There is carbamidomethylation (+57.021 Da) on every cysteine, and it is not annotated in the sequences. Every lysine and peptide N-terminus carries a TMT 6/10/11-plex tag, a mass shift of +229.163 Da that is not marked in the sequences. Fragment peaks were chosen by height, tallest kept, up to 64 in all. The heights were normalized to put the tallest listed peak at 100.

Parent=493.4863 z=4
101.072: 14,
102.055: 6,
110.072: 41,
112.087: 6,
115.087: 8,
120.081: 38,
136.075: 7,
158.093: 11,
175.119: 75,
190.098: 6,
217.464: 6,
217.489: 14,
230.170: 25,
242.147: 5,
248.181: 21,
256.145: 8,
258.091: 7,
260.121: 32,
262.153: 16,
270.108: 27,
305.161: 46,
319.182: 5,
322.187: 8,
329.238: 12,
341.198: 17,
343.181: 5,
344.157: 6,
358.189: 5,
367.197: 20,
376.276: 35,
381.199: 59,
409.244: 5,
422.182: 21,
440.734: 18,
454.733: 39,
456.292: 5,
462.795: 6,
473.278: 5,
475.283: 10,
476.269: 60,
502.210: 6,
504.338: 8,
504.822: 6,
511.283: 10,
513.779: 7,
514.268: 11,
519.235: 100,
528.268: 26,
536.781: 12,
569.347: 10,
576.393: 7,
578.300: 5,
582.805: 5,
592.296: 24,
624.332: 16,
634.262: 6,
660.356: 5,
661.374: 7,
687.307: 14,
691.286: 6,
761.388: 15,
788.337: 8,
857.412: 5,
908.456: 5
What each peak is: y1+ +R 175.119; y2+ +S 262.153; y3+ +C 422.182; y4+ +P 519.235; y4++ 260.121; y5+ +D 634.262; y6+ +G 691.286; y7+ +P 788.337; b3+ +HQE 624.332; b4+ +H 761.388; b4++ 381.199; b5+ +F 908.456; b5++ 454.733; b6++ +F 528.268; b7++ +Q 592.296; y1-NH3+ 158.093; y4-NH3+ 502.210; int. PC 258.091; int. PGD 270.108; imm. Q 101.072; imm. E 102.055; imm. H 110.072; imm. R-NH3 112.087; imm. F 120.081; tag ion 230.170
Ranking: {"HQEHFFQPGDPCSR": "almost certain, 99%"}
Theoretical neutral mass: 1969.9056 Da; Mass error: +5.3 ppm; Backbone bonds with an ion: 11 of 13; Neutral mass: 1969.916 Da; Residues whose order the peaks leave open: H1-E3

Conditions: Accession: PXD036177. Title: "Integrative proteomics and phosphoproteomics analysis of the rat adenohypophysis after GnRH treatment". Sample organism: Rattus norvegicus. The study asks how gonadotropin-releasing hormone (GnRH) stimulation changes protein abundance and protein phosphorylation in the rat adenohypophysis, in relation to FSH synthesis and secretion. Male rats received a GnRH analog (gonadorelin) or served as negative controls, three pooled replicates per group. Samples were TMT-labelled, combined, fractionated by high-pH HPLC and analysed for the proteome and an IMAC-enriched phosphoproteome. Conditions of this sample: material: adenohypophysis; multiplexed conditions: negative control and GnRH (gonadorelin) treated. Enzyme: trypsin. Instrument = Q Exactive HF; fragmentation = HCD.